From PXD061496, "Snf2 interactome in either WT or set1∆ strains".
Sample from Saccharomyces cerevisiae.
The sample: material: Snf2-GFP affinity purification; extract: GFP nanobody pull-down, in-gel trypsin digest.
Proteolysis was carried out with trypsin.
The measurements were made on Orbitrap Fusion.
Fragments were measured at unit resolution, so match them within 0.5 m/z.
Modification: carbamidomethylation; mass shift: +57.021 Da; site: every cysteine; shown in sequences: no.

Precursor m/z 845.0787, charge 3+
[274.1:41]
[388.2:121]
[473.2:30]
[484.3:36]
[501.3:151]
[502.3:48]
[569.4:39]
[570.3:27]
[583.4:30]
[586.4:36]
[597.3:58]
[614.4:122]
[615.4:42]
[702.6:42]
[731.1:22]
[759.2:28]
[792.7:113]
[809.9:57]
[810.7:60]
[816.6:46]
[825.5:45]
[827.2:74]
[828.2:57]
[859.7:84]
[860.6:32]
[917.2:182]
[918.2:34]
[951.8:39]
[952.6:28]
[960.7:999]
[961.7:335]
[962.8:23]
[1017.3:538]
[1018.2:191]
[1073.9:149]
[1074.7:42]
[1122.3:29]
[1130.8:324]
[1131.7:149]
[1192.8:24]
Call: CLNLISDS(fo)NINNSSVAEKEEIR
Confidence in the match: 0.20
Could also be: CLNLISDSNINNSS(fo)VAEKEEIR [0.05]; CLNLISDSNINNS(fo)SVAEKEEIR [0.05]
Too few site-determining ions to place the modification firmly.
Neutral mass: 2532.214 Da
Fragment assignments, assuming the first: b2 274.1 | b3 388.2 | a4 473.2 | b4-17 484.3 | b4 501.3 | b4 M+1 502.3 | b5-17 597.3 | b5 614.4 | b5 M+1 615.4 | y15(2+) 859.7 | y16(2+) 917.2 | y17(2+) 960.7 | y18(2+) 1017.3 | y19(2+) 1073.9 | y20(2+) 1130.8